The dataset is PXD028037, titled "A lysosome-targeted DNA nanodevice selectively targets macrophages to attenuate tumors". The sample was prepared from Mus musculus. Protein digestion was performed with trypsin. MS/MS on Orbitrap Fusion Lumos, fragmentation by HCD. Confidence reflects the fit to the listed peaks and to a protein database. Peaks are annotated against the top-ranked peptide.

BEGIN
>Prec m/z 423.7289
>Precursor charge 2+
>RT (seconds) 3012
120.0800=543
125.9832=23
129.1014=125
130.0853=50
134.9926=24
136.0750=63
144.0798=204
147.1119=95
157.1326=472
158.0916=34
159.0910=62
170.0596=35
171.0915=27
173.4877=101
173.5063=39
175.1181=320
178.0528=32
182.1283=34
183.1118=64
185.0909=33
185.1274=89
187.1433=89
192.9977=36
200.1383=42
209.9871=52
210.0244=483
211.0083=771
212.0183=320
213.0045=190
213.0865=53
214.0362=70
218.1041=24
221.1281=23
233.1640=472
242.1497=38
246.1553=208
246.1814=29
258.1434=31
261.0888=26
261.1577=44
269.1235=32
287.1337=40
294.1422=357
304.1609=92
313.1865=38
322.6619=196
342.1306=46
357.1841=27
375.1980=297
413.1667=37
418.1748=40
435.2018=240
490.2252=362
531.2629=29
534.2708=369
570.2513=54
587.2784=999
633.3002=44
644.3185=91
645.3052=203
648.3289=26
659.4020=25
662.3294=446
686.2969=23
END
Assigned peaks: [(175.1181, "y1 +R"), (304.1609, "y2 +E"), (435.2018, "y3 +M"), (534.2708, "y4 +V"), (662.3294, "y5 +Q"), (185.1274, "b2 +AL"), (313.1865, "b3 +Q"), (158.0916, "y1-NH3"), (287.1337, "y2-NH3"), (418.1748, "y3-NH3"), (644.3185, "y5-H2O"), (645.3052, "y5-NH3"), (322.6619, "y5-H2O++"), (157.1326, "a2")]
Proposed sequence: ALQVMER
Confidence in the match: 95%
Molecular formula: C35H63N11O11S
Precursor error: +0.4 ppm
Intensity explained: 28%
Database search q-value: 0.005
Protein: Small ribosomal subunit protein mS27 (Mrps27, Q8BK72)
Taxon: Mus musculus